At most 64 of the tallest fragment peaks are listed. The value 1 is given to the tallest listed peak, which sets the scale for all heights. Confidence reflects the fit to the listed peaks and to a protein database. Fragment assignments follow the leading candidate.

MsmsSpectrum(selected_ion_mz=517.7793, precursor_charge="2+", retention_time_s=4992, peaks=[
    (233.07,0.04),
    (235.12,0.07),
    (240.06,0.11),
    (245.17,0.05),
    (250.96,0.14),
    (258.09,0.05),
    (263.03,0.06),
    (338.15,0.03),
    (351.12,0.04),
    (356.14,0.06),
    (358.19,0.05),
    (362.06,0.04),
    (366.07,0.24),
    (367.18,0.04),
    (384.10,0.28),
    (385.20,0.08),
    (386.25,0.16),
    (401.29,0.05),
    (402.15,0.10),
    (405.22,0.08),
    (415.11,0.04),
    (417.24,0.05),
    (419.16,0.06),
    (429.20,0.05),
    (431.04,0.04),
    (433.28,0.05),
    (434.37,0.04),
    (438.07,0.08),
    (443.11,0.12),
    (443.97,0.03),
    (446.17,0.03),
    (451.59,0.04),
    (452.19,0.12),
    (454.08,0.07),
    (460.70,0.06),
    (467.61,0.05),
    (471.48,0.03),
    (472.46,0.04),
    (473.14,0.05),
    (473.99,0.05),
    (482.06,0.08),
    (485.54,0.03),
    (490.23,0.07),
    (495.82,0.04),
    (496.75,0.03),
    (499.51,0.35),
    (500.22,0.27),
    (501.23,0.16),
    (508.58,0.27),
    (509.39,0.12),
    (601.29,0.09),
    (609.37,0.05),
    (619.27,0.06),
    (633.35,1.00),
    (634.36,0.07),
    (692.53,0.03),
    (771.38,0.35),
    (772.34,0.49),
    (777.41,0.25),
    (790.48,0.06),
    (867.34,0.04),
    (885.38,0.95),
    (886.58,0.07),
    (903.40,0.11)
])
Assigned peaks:
* 245.17 = y2 +LL
* 633.35 = y5 +PKY
* 777.41 = y7 +GS
* 258.09 = b2 +EQ
* 402.15 = b4 +GS
* 790.48 = b7 +PKY
* 903.40 = b8 +L
* 452.19 = b8²⁺
* 240.06 = b2-H2O
* 384.10 = b4-H2O
* 482.06 = b5-NH3
* 772.34 = b7-H2O
* 885.38 = b8-H2O
* 508.58 = precursor-H2O²⁺
* 385.20 = b4-H2O M+1
* 634.36 = y5 M+1
* 886.58 = b8-H2O M+1
Sequence: EQGSPKYLL (confidence 0.95)
Modified residues: none
Molecular formula: C47H75N11O15
Backbone bonds with an ion: 4 of 8
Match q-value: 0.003
Neutral mass: 1033.544 Da
Peptide ends: one end was not made by the enzyme
Residues whose order the peaks leave open: E1-Q2, G3-S4, P5-Y7

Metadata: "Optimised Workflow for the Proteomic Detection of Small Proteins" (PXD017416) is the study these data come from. Experimental condition: organism: Bacillus subtilis; strain: 168 trp+; material: cells; extract: Arg-C digest; method: LTQ Orbitrap Elite, CID. Ions fragmented via CID. Fragment tolerance: 0.5 m/z.